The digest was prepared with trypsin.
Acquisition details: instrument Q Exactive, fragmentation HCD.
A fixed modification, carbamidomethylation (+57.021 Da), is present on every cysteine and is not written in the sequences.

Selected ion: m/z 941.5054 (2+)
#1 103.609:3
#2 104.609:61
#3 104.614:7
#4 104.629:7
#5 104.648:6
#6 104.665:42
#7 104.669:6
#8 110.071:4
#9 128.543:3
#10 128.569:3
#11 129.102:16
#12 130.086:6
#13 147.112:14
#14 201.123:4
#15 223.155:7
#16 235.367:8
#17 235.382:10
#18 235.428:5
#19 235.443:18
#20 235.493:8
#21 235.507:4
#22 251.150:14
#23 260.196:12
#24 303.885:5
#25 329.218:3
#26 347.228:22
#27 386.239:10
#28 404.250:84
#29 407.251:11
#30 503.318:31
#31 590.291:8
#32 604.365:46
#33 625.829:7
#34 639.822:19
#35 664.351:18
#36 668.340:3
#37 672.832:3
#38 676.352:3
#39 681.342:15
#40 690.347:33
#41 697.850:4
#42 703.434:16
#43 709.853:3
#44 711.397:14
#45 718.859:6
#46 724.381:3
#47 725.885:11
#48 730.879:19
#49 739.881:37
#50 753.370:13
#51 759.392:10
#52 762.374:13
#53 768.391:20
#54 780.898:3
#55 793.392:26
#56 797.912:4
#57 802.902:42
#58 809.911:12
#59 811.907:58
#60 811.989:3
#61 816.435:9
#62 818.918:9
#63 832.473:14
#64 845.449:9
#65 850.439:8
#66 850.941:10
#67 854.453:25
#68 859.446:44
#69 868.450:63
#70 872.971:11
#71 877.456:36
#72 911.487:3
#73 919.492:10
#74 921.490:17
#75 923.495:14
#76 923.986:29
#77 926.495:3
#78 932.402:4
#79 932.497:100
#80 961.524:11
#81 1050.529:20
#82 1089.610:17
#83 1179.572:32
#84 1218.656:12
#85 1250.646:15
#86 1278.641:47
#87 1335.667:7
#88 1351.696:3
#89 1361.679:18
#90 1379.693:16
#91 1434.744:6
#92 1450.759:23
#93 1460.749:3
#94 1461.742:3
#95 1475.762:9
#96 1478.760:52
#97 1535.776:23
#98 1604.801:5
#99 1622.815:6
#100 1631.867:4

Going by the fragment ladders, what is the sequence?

With a charge of 2+, the precursor at m/z 941.5054 amounts to 1880.996 Da as a neutral molecule.

y ladder, starting at 19.018 for water plus a proton, read from the C-terminus:
y1 147.112: +128.094 = K
y2 260.196: +113.084 = L/I
y3 347.228: +87.032 = S
y4 404.250: +57.022 = G
y5 503.318: +99.068 = V
y6 604.365: +101.047 = T
y7 703.434: +99.069 = V
y8 832.473: +129.039 = E
y9 961.524: +129.051 = E
y10 1089.610: +128.086 = K
y11 1218.656: +129.046 = E
y13 1475.762: +257.106 = a gap consistent with A + W, or E + Q
y14 1631.867: +156.105 = R
Final y -> MH+: 250.14 = a gap consistent with H + L/I

The b ions, taken from the N-terminus, build up from a proton (1.007):
b2 251.150: +250.143 = a gap consistent with H + L/I
b3 407.251: +156.101 = R
b5 664.351: +257.100 = a gap consistent with A + W, or C(+57.02) + P, or E + Q
b6 793.392: +129.041 = E
b7 921.490: +128.098 = K
b8 1050.529: +129.039 = E
b9 1179.572: +129.043 = E
b10 1278.641: +99.069 = V
b11 1379.693: +101.052 = T
b12 1478.760: +99.067 = V
b13 1535.776: +57.016 = G
b14 1622.815: +87.039 = S
Subtracting water and the last b ion from MH+: 241.18 = a gap consistent with K + L/I

Putting the steps together: <gap 250.143>R<gap 257.100>EKEEVTVGSLK. This is not a full sequence. I and L are not distinguished.

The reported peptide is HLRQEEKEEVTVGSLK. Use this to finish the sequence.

HL accounts for the 250.143 gap (calc. 250.143).
QE accounts for the 257.100 gap (calc. 257.101).
Calculated mass 1880.996 Da; observed 1880.996 Da.

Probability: 0.99
Annotated peaks: 147.112 is y1 +K, 260.196 is y2 +L, 347.228 is y3 +S, 404.250 is y4 +G, 503.318 is y5 +V, 604.365 is y6 +T, 703.434 is y7 +V, 832.473 is y8 +E, 961.524 is y9 +E, 1089.610 is y10 +K, 1218.656 is y11 +E, 1475.762 is y13 +QE, 1631.867 is y14 +R, 816.435 is y14++, 872.971 is y15++ +L, 251.150 is b2 +HL, 407.251 is b3 +R, 664.351 is b5 +QE, 793.392 is b6 +E, 921.490 is b7 +K, 1050.529 is b8 +E, 1179.572 is b9 +E, 590.291 is b9++, 1278.641 is b10 +V, 639.822 is b10++, 1379.693 is b11 +T, 690.347 is b11++, 1478.760 is b12 +V, 739.881 is b12++, 1535.776 is b13 +G, 768.391 is b13++, 1622.815 is b14 +S, 811.907 is b14++, 868.450 is b15++ +L, 129.102 is y1-H2O, 130.086 is y1-NH3, 329.218 is y3-H2O, 386.239 is y4-H2O, 1361.679 is b11-H2O, 681.342 is b11-H2O++, 1460.749 is b12-H2O, 1461.742 is b12-NH3, 730.879 is b12-H2O++, 759.392 is b13-H2O++, 1604.801 is b14-H2O, 802.902 is b14-H2O++, 859.446 is b15-H2O++, 223.155 is a2, 1250.646 is a10, 1351.696 is a11, 1450.759 is a12, 932.497 is precursor-H2O++, 201.123 is int(VT), 110.071 is imm(H)